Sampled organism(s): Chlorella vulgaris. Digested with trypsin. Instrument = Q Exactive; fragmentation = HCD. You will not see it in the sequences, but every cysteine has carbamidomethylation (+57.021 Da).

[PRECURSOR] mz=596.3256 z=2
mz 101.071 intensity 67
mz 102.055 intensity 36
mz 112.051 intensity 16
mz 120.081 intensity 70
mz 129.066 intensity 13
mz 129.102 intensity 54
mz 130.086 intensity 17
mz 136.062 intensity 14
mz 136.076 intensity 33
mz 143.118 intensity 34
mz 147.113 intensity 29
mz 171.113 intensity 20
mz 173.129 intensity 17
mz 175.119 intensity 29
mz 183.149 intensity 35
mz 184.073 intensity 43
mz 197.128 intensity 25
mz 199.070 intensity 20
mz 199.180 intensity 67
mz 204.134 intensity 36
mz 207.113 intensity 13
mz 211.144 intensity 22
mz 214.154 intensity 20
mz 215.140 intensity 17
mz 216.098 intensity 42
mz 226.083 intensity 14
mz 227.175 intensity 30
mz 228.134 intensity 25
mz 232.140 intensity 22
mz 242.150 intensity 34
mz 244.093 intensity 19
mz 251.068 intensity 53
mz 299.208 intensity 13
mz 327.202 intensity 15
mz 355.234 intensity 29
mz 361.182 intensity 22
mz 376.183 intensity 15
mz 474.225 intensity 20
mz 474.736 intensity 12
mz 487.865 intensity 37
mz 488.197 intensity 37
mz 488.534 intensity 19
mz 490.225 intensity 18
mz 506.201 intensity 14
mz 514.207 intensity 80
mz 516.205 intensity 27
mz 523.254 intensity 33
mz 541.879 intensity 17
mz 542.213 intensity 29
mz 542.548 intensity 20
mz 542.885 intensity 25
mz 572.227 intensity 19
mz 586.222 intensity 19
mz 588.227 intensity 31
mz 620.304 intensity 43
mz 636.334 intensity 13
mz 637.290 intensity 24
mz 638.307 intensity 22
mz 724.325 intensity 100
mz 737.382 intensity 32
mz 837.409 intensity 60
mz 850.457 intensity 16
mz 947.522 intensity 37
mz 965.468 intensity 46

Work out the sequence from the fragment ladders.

In neutral form, the 2+ precursor at m/z 596.3256 has a mass of 1190.637 Da.

y ladder as read from the C-terminus, with water plus a proton (19.018) as the base:
y1 175.119: +156.101 = R
y2 232.140: +57.021 = G
y3 361.182: +129.042 = E
y4 490.225: +129.043 = E
y5 637.290: +147.065 = F
y6 724.325: +87.035 = S
y7 837.409: +113.084 = L/I
y8 965.468: +128.059 = Q
From the end of the y ladder to the whole peptide (MH+): 226.18 = maybe L/I + L/I

Reading from the N-terminal end, the b series starts at a proton (1.007):
b2 227.175: +226.168 = maybe L/I + L/I
b3 355.234: +128.059 = Q

These steps get as far as {226.168}QLSFEEGR, leaving the gaps open. Mass does not tell L from I, so L stands for either.

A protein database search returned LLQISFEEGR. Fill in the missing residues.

226.168: LL, 226.168 by calculation
Peptide mass: 1190.630 Da (calculated).

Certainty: 90%
Fragment annotation: 175.12 = y1, 232.14 = y2, 361.18 = y3, 490.23 = y4, 637.29 = y5, 724.33 = y6, 837.41 = y7, 965.47 = y8, 227.18 = b2, 355.23 = b3, 199.18 = a2, 101.07 = immonium Q, 102.06 = immonium E, 120.08 = immonium F
Likely interfering peptide: NEPLTLFGDGK (2+, m/z 595.81): 147.11 = y1, 204.13 = y2, 244.09 = b2, 376.18 = y4, 523.25 = y5, 636.33 = y6, 737.38 = y7, 947.52 = y9